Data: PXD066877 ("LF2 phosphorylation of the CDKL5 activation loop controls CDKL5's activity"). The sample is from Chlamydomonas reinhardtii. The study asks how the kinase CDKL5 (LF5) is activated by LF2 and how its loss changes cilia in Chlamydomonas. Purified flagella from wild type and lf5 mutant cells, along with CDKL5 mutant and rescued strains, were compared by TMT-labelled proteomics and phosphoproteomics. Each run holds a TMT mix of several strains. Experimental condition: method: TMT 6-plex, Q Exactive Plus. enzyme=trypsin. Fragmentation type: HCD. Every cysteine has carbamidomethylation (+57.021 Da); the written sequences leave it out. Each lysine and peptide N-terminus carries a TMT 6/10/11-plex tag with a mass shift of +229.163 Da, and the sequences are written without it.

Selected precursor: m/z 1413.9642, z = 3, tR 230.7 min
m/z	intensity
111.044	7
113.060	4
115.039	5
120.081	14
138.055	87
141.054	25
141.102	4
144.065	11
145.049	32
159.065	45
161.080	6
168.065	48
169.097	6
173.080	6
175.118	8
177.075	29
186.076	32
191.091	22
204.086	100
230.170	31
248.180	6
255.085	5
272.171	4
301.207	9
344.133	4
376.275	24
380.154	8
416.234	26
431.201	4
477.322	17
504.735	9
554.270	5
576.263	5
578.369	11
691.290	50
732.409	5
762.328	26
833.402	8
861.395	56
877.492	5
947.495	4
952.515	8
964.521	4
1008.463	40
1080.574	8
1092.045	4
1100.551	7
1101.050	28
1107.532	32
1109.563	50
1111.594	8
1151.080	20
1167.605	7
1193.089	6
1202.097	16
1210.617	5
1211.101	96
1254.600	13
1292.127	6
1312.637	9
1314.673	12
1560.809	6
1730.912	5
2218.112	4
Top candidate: ADCDAVFVFSGAGNTTK, glycosylated (about 2020 Da of glycan, composition uncertain), taking the precursor as the M+2 isotope peak 90%
Precursor neutral mass: 4238.871 Da
Peak identities: 120.081 [F immonium]; 138.055 [HexNAc fragment oxonium]; 144.065 [HexNAc fragment oxonium]; 168.065 [HexNAc-2H2O oxonium]; 186.076 [HexNAc-H2O oxonium]; 204.086 [HexNAc oxonium]; 230.170 [intact tag]; 301.207 [b1]; 376.275 [y1]; 416.234 [b2]; 477.322 [y2]; 576.263 [b3]; 578.369 [y3]; 691.290 [b4]; 732.409 [y5-NH3]; 762.328 [b5]; 833.402 [a6]; 861.395 [b6]; 877.492 [y7]; 947.495 [y8-NH3]; 964.521 [y8]; 1008.463 [b7]; 1107.532 [b8]; 1109.563 [Y0^2]; 1111.594 [y9]; 1211.101 [Y1^2]; 1254.600 [b9]; 1312.637 [Y2^2]; 2218.112 [Y0]